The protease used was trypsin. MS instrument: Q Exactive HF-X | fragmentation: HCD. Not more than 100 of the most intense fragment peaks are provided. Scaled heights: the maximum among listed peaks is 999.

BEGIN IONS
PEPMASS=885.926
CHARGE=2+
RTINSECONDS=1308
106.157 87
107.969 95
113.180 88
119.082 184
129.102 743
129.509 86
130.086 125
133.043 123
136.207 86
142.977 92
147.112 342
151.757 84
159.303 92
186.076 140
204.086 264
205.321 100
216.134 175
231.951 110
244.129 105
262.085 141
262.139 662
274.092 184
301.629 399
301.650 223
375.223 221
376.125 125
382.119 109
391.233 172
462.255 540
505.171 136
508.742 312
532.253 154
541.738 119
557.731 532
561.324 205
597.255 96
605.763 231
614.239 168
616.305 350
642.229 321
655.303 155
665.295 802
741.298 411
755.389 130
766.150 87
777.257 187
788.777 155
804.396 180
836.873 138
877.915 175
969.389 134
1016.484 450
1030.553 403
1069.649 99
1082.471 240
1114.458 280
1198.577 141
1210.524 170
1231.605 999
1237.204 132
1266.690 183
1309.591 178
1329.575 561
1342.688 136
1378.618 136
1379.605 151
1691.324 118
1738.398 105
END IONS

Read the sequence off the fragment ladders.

At charge 2+, a precursor m/z of 885.926 gives a neutral mass of 1769.837 Da.

Take water plus a proton (19.018) as the start and read the y series from the C-terminus:
y1 147.112: +128.094 = K
y2 262.139: +115.027 = D
y3 375.223: +113.084 = L/I
y4 462.255: +87.032 = S
y5 561.324: +99.069 = V
y(n) 1030.553: +469.229 = an unread stretch
y(n) 1266.690: +236.137 = maybe H + V; order not shown
Last y -> MH+ (whole peptide): 504.15 = an unread stretch

The b series goes from the N-terminus, and its starting value is a proton (1.007):
b2 262.085: +261.078 = maybe C(+57.02) + T, or M(+15.99) + N; order not shown
b3 376.125: +114.040 = N
b4 505.171: +129.046 = E
b5 642.229: +137.058 = H
b6 741.298: +99.069 = V
b8 969.389: +228.091 = maybe M + P, or N + N; order not shown
b9 1082.471: +113.082 = L/I
b10 1210.524: +128.053 = Q
b11 1309.591: +99.067 = V

So far the sequence reads [261.078 Da]NEHV[228.091 Da]LQVSLDK, with masses in place of the unread parts. L stands for leucine or isoleucine, which have the same mass.

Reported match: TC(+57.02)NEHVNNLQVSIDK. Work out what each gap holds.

261.078 = TC(+57.02) (calculated 261.078)
228.091 = NN (calculated 228.086)
The whole peptide comes to 1769.837 Da, against 1769.837 measured.

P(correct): 0.99
Peak identities:
m/z 147.11: y1
m/z 262.14: y2
m/z 375.22: y3
m/z 462.26: y4
m/z 561.32: y5
m/z 1030.55: y9
m/z 1266.69: y11
m/z 755.39: y13^2+
m/z 262.09: b2
m/z 376.13: b3
m/z 505.17: b4
m/z 642.23: b5
m/z 741.30: b6
m/z 969.39: b8
m/z 1082.47: b9
m/z 541.74: b9^2+
m/z 1210.52: b10
m/z 605.76: b10^2+
m/z 1309.59: b11
m/z 655.30: b11^2+
m/z 129.10: y1-H2O
m/z 130.09: y1-NH3
m/z 244.13: y2-H2O
m/z 597.26: b10-NH3^2+
m/z 1378.62: b12-H2O
m/z 1379.61: b12-NH3
m/z 614.24: a5
m/z 133.04: imm. C(cam)